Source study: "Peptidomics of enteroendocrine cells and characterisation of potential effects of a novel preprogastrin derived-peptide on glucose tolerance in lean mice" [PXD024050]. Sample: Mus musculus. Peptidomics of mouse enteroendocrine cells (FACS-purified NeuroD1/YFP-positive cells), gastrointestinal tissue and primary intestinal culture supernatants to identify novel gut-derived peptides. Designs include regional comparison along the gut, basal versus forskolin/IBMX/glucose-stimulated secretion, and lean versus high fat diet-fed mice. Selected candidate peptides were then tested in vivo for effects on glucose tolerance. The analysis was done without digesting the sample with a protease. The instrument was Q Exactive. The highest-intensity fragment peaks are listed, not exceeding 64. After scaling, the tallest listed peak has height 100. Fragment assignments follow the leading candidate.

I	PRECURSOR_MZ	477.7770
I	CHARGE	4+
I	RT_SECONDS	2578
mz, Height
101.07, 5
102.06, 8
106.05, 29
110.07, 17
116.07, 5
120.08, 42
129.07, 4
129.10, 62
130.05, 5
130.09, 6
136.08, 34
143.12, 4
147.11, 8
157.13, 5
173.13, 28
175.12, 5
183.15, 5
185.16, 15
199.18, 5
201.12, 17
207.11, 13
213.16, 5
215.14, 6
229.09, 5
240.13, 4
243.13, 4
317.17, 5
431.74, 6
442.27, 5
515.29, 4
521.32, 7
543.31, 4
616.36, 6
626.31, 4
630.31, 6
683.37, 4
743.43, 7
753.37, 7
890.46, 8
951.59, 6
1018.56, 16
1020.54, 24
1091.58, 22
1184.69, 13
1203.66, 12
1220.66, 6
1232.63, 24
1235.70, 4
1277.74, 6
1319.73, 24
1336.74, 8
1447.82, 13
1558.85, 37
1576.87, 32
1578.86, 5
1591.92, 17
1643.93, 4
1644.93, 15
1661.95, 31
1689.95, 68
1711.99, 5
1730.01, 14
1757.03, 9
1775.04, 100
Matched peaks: b14+ = 1689.95 | F immonium = 120.08 | b13-H2O+ = 1558.85 | b13+ = 1576.87 | a14+ = 1661.95 | y1+ = 106.05 | b11+ = 1319.73 | y2-H2O+ = 201.12 | b8+ = 1018.56 | b12+ = 1447.82 | b10-NH3+ = 1203.66 | E immonium = 102.06 | b7+ = 890.46 | b10+ = 1220.66 | b5+ = 630.31 | b4+ = 515.29
Rank 1: TERKDFIKTTVKELIS [almost certain, 99%]
Modified residues: none
Theoretical neutral mass: 1907.0728 Da
Mass error: +3.2 ppm
Explained intensity: 38%
Bond coverage: 10 of 15
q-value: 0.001
Protein's organism: Mus musculus
Precursor neutral mass: 1907.079 Da
Stretches of unproven order: T1-K4, F6-I7